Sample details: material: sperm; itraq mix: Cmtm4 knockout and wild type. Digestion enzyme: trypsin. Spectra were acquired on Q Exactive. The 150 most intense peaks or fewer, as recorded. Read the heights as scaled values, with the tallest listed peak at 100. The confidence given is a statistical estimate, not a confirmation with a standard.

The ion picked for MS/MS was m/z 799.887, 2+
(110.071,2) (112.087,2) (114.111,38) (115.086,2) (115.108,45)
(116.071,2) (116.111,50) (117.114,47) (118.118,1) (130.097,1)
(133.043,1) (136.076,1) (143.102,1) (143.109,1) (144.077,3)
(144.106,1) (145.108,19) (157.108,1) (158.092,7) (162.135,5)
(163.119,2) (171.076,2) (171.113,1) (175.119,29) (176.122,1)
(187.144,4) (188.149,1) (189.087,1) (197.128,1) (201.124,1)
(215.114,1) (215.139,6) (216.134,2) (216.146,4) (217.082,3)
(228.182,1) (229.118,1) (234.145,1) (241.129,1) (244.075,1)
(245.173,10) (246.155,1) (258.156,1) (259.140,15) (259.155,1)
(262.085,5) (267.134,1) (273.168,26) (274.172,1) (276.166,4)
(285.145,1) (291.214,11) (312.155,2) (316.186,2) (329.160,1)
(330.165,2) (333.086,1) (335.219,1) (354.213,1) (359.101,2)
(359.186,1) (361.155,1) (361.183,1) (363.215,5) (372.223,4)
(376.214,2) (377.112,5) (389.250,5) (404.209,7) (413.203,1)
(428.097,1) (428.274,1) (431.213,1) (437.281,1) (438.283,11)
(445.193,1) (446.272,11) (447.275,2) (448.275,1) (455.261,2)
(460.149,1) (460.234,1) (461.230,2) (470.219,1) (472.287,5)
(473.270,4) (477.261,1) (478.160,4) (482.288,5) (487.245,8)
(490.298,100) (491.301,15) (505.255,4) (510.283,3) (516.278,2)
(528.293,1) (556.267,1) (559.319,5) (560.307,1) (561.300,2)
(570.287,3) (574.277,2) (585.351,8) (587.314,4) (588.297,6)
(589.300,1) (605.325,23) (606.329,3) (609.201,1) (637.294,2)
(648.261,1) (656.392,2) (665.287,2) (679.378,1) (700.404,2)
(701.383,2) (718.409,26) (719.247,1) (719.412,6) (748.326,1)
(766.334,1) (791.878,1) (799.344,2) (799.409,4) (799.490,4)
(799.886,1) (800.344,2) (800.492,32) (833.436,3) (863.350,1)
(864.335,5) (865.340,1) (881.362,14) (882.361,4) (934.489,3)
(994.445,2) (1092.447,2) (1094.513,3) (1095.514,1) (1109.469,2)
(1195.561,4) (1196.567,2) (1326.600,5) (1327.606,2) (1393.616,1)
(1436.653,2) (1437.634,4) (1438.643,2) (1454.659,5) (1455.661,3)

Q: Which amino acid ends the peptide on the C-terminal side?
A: That is arginine (R).

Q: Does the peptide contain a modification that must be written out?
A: Yes - an iTRAQ 4-plex tag on the N-terminus, carbamidomethylation on C4 and deamidation on N8.

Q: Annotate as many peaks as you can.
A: 175.119 -> y1, 276.166 -> y2, 389.250 -> y3, 490.298 -> y4, 605.325 -> y5, 718.409 -> y6, 833.436 -> y7, 934.489 -> y8, 1094.513 -> y9, 1195.561 -> y10, 1326.600 -> y11, 273.168 -> b1, 404.209 -> b2, 505.255 -> b3, 665.287 -> b4, 766.334 -> b5, 881.362 -> b6, 994.445 -> b7, 1109.469 -> b8, 157.108 -> y1-H2O, 158.092 -> y1-NH3, 258.156 -> y2-H2O, 259.140 -> y2-NH3, 372.223 -> y3-NH3, 472.287 -> y4-H2O, 473.270 -> y4-NH3, 587.314 -> y5-H2O, 588.297 -> y5-NH3, 700.404 -> y6-H2O, 701.383 -> y6-NH3, 487.245 -> b3-H2O, 648.261 -> b4-NH3, 748.326 -> b5-H2O, 863.350 -> b6-H2O, 864.335 -> b6-NH3, 1092.447 -> b8-NH3, 245.173 -> a1, 376.214 -> a2, 477.261 -> a3, 637.294 -> a4, 799.886 -> prec^2+, 187.144 -> int TL-CO, 189.087 -> int TD-CO, 197.128 -> int TL-H2O, 201.124 -> int DI-CO, 215.139 -> int TL, 217.082 -> int TD, 229.118 -> int DI, 244.075 -> int TC(+57.02)-H2O, 262.085 -> int TC(+57.02), 312.155 -> int TDI-H2O, 316.186 -> int TLT, 330.165 -> int TDI, 359.101 -> int C(+57.02)TD-H2O, 377.112 -> int C(+57.02)TD, 431.213 -> int N(+0.98)TLT, 445.193 -> int TDIN(+0.98), 478.160 -> int TC(+57.02)TD, 112.087 -> imm(R-NH3), 133.043 -> imm(C(cam)), 145.108 -> tag ion, 114.111 -> tag reporter, 115.108 -> tag reporter, 116.111 -> tag reporter, 117.114 -> tag reporter, 118.118 -> tag reporter 13C, 176.122 -> y1 13C, 188.149 -> int TL-CO 13C, 274.172 -> b1 13C, 491.301 -> y4 13C, 589.300 -> y5-NH3 13C, 606.329 -> y5 13C, 719.412 -> y6 13C, 865.340 -> b6-NH3 13C, 882.361 -> b6 13C, 1095.514 -> y9 13C, 1196.567 -> y10 13C, 1327.606 -> y11 13C

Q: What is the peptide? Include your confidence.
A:
1. (+144.10)-QMTC(+57.02)TDIN(+0.98)TLTR 0.99